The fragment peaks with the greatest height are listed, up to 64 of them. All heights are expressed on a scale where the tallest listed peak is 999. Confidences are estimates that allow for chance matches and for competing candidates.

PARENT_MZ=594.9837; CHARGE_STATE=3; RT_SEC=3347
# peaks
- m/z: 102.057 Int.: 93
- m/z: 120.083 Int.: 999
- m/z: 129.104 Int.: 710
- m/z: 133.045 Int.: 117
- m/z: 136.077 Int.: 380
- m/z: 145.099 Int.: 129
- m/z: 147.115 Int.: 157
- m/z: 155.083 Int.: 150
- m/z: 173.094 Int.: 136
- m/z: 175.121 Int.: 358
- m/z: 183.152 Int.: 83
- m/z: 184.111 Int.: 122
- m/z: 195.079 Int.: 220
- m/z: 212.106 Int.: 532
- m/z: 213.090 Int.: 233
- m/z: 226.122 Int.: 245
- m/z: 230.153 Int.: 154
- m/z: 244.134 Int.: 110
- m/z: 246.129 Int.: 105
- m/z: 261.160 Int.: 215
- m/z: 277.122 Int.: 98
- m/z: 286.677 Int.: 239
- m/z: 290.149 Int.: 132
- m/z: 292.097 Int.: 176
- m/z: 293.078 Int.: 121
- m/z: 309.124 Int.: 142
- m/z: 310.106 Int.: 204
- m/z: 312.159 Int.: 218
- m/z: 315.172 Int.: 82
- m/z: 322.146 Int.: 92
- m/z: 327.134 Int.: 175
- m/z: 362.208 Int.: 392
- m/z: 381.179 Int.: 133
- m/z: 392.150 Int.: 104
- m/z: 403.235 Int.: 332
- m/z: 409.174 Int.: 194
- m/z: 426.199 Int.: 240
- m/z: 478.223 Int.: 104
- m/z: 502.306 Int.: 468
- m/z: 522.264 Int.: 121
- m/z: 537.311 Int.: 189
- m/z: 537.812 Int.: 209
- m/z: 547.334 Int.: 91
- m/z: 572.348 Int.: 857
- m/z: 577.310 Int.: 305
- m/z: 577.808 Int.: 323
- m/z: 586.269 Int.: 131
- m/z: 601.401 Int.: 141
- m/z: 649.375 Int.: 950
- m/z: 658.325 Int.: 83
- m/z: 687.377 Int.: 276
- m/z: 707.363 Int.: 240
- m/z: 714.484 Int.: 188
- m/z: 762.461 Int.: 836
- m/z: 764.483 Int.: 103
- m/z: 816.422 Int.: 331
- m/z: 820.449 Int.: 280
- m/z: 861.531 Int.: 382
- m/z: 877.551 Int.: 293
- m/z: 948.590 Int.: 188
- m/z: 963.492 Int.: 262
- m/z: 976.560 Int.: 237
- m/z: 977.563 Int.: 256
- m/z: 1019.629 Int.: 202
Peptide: TKFGLC(+57.02)LFEDPITNK (prob. 0.99)
Error: +15.2 ppm
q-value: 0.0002
Protein: Sucrose-6-phosphate hydrolase (RAK27_02520, A0AAW9JPM2)
Position in protein: 383-397
Protein's organism: Carnobacterium maltaromaticum
Explained peaks: 147.115 (y(1)+), 261.160 (y(2)+), 362.208 (y(3)+), 572.348 (y(5)+), 286.677 (y(5)++), 687.377 (y(6)+), 816.422 (y(7)+), 963.492 (y(8)+), 230.153 (b(2)+), 547.334 (b(5)+), 707.363 (b(6)+), 820.449 (b(7)+), 129.104 (y(1)-H2O+), 244.134 (y(2)-NH3+), 173.094 (y(3)-NH3++), 392.150 (int(FED)), 102.057 (E immonium), 120.083 (F immonium), 133.045 (C(cam) immonium)
Looks chimeric with: NPDVLFVIDR (2+), giving 175.121 (y(1)+), 212.106 (b(2)+), 290.149 (y(2)+), 327.134 (b(3)+), 403.235 (y(3)+), 502.306 (y(4)+), 649.375 (y(5)+), 762.461 (y(6)+), 861.531 (y(7)+), 976.560 (y(8)+)

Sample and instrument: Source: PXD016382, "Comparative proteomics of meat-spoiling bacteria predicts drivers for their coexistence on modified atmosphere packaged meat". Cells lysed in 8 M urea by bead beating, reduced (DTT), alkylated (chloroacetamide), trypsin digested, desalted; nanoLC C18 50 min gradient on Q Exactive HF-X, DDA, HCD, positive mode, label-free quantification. Digest: trypsin. Instrument: Q Exactive HF-X (fragmentation by HCD).